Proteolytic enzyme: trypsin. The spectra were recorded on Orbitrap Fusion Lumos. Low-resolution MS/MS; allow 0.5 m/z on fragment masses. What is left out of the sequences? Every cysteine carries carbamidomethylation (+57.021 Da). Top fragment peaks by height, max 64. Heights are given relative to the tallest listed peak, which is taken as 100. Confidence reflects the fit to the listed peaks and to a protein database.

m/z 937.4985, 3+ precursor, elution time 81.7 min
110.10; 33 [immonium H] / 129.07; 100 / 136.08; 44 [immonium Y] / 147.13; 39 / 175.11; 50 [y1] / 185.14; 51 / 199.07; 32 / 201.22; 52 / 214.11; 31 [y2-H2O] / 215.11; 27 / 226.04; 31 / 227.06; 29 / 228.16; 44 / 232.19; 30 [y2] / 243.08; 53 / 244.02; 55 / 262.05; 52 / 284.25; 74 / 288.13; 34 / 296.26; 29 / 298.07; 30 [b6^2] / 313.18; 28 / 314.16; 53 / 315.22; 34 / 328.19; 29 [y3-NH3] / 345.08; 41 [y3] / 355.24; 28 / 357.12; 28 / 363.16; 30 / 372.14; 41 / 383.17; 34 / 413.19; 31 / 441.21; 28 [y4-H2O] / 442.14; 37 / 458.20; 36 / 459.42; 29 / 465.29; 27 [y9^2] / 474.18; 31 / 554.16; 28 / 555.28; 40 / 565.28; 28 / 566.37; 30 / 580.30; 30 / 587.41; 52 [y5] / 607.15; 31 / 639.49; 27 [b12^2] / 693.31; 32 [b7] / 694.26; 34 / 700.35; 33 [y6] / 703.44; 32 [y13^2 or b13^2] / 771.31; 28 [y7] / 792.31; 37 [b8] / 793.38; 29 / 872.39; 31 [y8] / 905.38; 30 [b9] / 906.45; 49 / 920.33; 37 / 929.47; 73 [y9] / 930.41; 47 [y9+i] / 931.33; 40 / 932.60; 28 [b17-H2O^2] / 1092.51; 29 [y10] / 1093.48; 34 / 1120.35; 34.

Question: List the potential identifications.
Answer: TLNAHGVVLENEQVITYGTAIQNIGR
Confidence: firm, 99%

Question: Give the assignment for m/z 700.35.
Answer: The identity of the m/z 700.35 peak is y6: the last 6 residues (IQNIGR), charge 1+.